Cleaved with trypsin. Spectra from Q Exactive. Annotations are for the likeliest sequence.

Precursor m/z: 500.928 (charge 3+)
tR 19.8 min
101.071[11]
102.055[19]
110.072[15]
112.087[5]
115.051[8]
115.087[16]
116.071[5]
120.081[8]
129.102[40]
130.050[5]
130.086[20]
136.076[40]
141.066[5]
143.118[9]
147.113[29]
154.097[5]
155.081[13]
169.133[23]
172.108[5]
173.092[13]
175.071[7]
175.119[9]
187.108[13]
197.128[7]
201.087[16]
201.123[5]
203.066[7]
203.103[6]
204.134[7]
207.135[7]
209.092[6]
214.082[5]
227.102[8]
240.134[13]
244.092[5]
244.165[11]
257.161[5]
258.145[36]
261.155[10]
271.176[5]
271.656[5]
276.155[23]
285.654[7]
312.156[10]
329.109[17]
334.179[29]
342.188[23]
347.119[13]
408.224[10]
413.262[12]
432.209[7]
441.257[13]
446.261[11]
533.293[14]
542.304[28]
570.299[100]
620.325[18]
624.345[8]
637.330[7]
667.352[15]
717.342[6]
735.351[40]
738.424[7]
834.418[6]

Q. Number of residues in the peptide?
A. A total of 15 residues.

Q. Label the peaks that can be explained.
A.
147.113	y1 +K
276.155	y2 +E
446.261	y4 +GI
533.293	y5 +S
620.325	y6 +S
735.351	y7 +D
834.418	y8 +V
115.051	b2 +GG
342.188	b4 +AR
441.257	b5 +V
570.299	b6 +E
285.654	b6^2
667.352	b7 +P
334.179	b7^2
129.102	y1-H2O
130.086	y1-NH3
258.145	y2-H2O
717.342	y7-H2O
413.262	a5
542.304	a6
169.133	internal-PV-CO
175.071	internal-SS
197.128	internal-PV
203.066	internal-DS
209.092	internal-EP-H2O
227.102	internal-EP
312.156	internal-PVD
347.119	internal-DSSG
102.055	immonium E
112.087	immonium R-NH3

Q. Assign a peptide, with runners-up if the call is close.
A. GGARVEPVDSSGIEK
Conf.: confident

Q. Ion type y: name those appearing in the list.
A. y1, y2, y4, y5, y6, y7 and y8.

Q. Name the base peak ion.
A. Peak m/z 570.299 -> b6: the first 6 residues (GGARVE), charge 1+.

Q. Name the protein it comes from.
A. 4-trimethylaminobutyraldehyde dehydrogenase (A0A9L0S1T3), residues 40 to 54; it is shared, with other genes numbering 2.